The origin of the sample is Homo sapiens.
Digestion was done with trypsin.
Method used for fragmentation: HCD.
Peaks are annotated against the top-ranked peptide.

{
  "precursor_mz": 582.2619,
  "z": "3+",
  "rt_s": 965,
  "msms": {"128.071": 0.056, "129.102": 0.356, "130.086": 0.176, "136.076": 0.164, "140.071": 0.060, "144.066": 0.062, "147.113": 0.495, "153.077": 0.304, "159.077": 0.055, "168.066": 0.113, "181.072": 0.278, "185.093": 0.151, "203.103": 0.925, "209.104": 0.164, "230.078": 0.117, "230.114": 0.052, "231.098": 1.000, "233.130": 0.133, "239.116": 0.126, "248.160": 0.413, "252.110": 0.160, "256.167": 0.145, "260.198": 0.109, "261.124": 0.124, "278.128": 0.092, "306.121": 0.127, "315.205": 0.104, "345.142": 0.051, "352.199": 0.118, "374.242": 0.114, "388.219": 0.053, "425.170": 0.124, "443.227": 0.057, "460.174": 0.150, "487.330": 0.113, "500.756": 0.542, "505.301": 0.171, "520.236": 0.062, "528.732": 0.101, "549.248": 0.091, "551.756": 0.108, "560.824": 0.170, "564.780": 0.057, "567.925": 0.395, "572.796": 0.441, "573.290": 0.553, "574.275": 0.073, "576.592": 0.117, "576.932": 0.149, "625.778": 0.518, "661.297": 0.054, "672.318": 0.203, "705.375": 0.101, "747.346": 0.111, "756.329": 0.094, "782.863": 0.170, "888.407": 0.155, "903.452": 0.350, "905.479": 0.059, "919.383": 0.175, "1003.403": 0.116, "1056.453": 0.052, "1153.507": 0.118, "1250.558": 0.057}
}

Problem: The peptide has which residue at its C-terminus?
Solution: The residue is lysine (K).

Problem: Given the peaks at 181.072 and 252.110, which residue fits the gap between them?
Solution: They sit 71.038 apart, and that matches alanine (A) (residue mass 71.037).

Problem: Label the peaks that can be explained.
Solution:
147.113  y1
248.160  y2
672.318  y6
919.383  y8
1056.453  y9
528.732  y9++
1153.507  y10
1250.558  y11
625.778  y11++
661.297  y12++
747.346  y14++
782.863  y15++
181.072  b1
252.110  b2
129.102  y1-H2O
130.086  y1-NH3
231.098  y4-NH3++
239.116  b5-H2O++
574.275  b6-H2O
153.077  a1
576.592  prec-NH3+++
425.170  int(PPDD)

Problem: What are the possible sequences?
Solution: (+43.01)-HAATAPPHSC(+57.02)PPDDTK [0.99]